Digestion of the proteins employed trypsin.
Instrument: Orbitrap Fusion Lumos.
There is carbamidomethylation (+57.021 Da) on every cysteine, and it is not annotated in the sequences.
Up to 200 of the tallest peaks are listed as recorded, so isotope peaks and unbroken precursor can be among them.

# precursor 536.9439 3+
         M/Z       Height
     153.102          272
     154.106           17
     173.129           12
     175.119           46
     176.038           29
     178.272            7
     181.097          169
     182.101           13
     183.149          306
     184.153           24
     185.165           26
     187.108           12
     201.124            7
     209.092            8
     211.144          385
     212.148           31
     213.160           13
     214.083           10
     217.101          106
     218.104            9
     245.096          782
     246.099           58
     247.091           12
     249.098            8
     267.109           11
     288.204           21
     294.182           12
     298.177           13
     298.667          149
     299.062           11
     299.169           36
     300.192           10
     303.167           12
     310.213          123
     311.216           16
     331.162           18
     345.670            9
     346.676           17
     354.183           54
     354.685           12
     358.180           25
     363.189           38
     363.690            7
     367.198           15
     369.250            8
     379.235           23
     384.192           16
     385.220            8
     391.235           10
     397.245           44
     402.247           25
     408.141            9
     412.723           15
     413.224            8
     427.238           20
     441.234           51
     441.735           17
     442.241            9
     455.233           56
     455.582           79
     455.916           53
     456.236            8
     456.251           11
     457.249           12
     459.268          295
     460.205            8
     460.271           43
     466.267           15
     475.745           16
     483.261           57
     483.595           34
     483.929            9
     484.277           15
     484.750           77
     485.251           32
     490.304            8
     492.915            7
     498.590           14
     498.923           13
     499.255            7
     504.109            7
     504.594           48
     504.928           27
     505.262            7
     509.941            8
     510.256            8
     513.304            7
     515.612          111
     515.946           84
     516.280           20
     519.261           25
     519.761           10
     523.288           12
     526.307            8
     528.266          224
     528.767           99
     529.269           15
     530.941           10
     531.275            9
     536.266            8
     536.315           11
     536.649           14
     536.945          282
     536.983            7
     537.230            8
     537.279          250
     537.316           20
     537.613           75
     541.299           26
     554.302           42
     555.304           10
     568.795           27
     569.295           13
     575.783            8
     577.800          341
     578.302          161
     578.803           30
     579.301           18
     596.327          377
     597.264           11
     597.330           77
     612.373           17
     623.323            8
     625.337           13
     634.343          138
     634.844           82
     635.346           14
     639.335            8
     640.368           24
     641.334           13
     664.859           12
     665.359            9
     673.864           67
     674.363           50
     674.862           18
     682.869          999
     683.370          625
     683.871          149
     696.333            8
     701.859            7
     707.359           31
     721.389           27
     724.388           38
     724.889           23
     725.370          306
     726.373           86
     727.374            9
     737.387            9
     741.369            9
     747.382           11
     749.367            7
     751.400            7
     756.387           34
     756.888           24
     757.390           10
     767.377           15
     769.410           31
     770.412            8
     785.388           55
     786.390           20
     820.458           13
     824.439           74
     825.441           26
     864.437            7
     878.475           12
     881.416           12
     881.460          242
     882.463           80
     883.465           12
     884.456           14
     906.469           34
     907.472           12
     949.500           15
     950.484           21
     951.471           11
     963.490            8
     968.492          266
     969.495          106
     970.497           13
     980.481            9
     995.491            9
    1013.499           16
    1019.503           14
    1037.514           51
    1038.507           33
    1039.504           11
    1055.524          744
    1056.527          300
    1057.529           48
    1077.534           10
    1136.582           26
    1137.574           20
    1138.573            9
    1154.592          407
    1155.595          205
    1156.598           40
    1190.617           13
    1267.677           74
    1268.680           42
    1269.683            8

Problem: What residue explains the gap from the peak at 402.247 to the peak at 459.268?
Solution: The two peaks differ by 57.021; this matches glycine (G), residue mass 57.021.

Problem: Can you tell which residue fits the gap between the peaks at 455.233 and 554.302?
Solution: Spacing 99.069 -> valine (V), residue mass 99.068.

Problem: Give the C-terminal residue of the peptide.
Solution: Arginine (R)

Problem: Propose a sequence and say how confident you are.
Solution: {"PM(+15.99)PLVSSGVEHGNLR": "confident"}

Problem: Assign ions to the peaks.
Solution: {"175.119": "y1", "288.204": "y2", "402.247": "y3", "459.268": "y4", "596.327": "y5", "298.667": "y5^2", "725.370": "y6", "363.189": "y6^2", "824.439": "y7", "412.723": "y7^2", "881.460": "y8", "441.234": "y8^2", "968.492": "y9", "484.750": "y9^2", "1055.524": "y10", "528.266": "y10^2", "1154.592": "y11", "577.800": "y11^2", "1267.677": "y12", "634.343": "y12^2", "682.869": "y13^2", "455.582": "y13^3", "756.387": "y14^2", "504.594": "y14^3", "245.096": "b2", "455.233": "b4", "554.302": "b5", "641.334": "b6", "785.388": "b8", "884.456": "b9", "1013.499": "b10", "575.783": "b11^2", "385.220": "y3-NH3", "707.359": "y6-H2O", "354.183": "y6-H2O^2", "864.437": "y8-NH3", "950.484": "y9-H2O", "951.471": "y9-NH3", "475.745": "y9-H2O^2", "1037.514": "y10-H2O", "519.261": "y10-H2O^2", "1136.582": "y11-H2O", "568.795": "y11-H2O^2", "625.337": "y12-H2O^2", "673.864": "y13-H2O^2", "724.388": "y14-CH4SO^2", "747.382": "y14-H2O^2", "181.097": "b2-CH4SO", "391.235": "b4-CH4SO", "490.304": "b5-CH4SO", "623.323": "b6-H2O", "721.389": "b8-CH4SO", "767.377": "b8-H2O", "820.458": "b9-CH4SO", "949.500": "b10-CH4SO", "995.491": "b10-H2O", "217.101": "a2", "427.238": "a4", "526.307": "a5", "757.390": "a8", "515.612": "prec-CH4SO^3", "530.941": "prec-H2O^3", "536.945": "prec^3", "183.149": "internal PL-CO", "185.165": "internal LV-CO", "187.108": "internal VS", "211.144": "internal PL", "213.160": "internal LV", "249.098": "internal EH-H2O", "267.109": "internal EH", "300.192": "internal LVS", "310.213": "internal PLV", "331.162": "internal VSSG", "358.180": "internal M(+15.99)PL", "397.245": "internal PLVS", "457.249": "internal M(+15.99)PLV", "484.277": "internal PLVSS", "541.299": "internal PLVSSG", "182.101": "b2-CH4SO+i", "184.153": "internal PL-CO+i", "212.148": "internal PL+i", "218.104": "a2+i", "246.099": "b2+i", "299.169": "y5^2+i", "311.216": "internal PLV+i", "354.685": "y6-H2O^2+i", "363.690": "y6^2+i", "413.224": "y7^2+i", "441.735": "y8^2+i", "455.916": "y13^3+i", "456.236": "b4+i", "456.251": "y13^3+2i", "460.271": "y4+i", "485.251": "y9^2+i", "504.928": "y14^3+i", "505.262": "y14^3+2i", "515.946": "prec-CH4SO^3+i", "516.280": "prec-CH4SO^3+2i", "519.761": "y10-H2O^2+i", "528.767": "y10^2+i", "529.269": "y10^2+2i", "531.275": "prec-H2O^3+i", "537.279": "prec^3+i", "537.613": "prec^3+2i", "555.304": "b5+i", "569.295": "y11-H2O^2+i", "578.302": "y11^2+i", "578.803": "y11^2+2i", "579.301": "y11^2+3i", "597.330": "y5+i", "634.844": "y12^2+i", "635.346": "y12^2+2i", "674.363": "y13-H2O^2+i", "674.862": "y13-H2O^2+2i", "683.370": "y13^2+i", "683.871": "y13^2+2i", "724.889": "y14-CH4SO^2+i", "726.373": "y6+i", "727.374": "y6+2i", "756.888": "y14^2+i", "786.390": "b8+i", "825.441": "y7+i", "882.463": "y8+i", "883.465": "y8+2i", "969.495": "y9+i", "970.497": "y9+2i", "1056.527": "y10+i", "1057.529": "y10+2i", "1155.595": "y11+i", "1156.598": "y11+2i", "1268.680": "y12+i", "1269.683": "y12+2i"}